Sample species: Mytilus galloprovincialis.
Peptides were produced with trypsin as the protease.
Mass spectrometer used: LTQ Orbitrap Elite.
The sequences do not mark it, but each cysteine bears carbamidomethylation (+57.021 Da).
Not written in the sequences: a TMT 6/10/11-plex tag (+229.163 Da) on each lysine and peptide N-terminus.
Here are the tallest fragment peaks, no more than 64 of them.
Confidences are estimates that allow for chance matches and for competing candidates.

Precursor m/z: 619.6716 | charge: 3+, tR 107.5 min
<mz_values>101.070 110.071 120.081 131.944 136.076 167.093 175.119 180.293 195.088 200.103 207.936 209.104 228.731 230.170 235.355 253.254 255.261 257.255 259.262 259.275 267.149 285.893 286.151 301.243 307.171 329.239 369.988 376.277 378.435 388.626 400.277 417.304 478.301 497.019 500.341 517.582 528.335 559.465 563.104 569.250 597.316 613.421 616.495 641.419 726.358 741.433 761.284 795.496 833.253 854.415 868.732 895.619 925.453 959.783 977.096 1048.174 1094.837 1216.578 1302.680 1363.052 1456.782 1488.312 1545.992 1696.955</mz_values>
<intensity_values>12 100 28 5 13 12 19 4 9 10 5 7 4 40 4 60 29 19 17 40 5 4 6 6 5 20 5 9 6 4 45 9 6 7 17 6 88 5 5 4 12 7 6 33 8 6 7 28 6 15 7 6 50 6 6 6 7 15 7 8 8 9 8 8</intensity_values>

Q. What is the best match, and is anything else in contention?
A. VAQLPGHAQEFFQR, 99%

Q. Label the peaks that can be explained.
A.
Imm-H 110.071
b3 528.335
y7 925.453
b2 400.277
cleaved tag 230.170
b4 641.419
b6 795.496
Imm-F 120.081
b1 329.239
y1 175.119
a3 500.341
y10 1216.578
y6 854.415
y4 597.316
Imm-Q 101.070
int GH-CO 167.093
int AQ 200.103
int GH 195.088
y5 726.358
a4 613.421
int HA 209.104
a1 301.243
y2-NH3 286.151

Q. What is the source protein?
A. Solute carrier family 25 (Mitochondrial phosphate transporter), member 23/24/25/41 (MGAL_10B016271, A0A8B6GJA5), residues 145 to 158.

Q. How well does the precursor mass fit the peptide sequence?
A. The calculated m/z is 619.6705, so the error is +1.8 ppm.

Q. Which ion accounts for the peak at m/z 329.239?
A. Peak m/z 329.239 -> b1: the first residue (V), charge 1+.

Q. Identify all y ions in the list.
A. y1, y4, y5, y6, y7 and y10.